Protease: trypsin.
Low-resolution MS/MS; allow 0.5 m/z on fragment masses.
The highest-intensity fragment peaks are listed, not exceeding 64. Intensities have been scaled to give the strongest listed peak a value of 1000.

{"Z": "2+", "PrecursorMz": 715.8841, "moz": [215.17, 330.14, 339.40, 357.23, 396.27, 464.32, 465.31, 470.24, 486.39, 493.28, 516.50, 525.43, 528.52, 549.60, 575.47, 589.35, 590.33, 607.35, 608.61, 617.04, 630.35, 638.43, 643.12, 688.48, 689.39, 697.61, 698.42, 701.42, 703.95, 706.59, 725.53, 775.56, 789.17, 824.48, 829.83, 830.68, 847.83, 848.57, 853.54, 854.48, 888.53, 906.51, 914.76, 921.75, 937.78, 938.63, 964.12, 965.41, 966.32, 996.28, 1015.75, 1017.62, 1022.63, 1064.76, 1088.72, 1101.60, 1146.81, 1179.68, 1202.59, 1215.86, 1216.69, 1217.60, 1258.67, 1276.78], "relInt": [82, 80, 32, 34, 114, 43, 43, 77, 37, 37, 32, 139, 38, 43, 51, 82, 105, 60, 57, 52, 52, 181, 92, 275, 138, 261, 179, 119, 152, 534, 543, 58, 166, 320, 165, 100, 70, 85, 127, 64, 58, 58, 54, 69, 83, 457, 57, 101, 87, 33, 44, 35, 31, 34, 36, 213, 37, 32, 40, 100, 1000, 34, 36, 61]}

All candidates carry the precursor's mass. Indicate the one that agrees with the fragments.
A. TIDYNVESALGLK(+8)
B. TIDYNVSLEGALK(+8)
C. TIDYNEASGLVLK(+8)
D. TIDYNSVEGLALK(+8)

Candidate B. The counts of b and y ions that match are 13 for A, 18 for B, 12 for C and 13 for D.

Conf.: 0.99
Peak assignments:
1216.69,y(11)
725.53,y(7)
938.63,y(9)
824.48,y(8)
688.48,b(6)-H2O
1101.60,y(10)
638.43,y(6)
525.43,y(5)
396.27,y(4)
590.33,b(5)-NH3
215.17,b(2)
589.35,b(5)-H2O
330.14,b(3)
1276.78,b(12)
607.35,b(5)
775.56,b(7)-H2O
906.51,b(8)
888.53,b(8)-H2O
465.31,a(4)
493.28,b(4)
1258.67,b(12)-H2O
1017.62,b(9)-H2O
1217.60,y(11) isotope
339.40,y(3)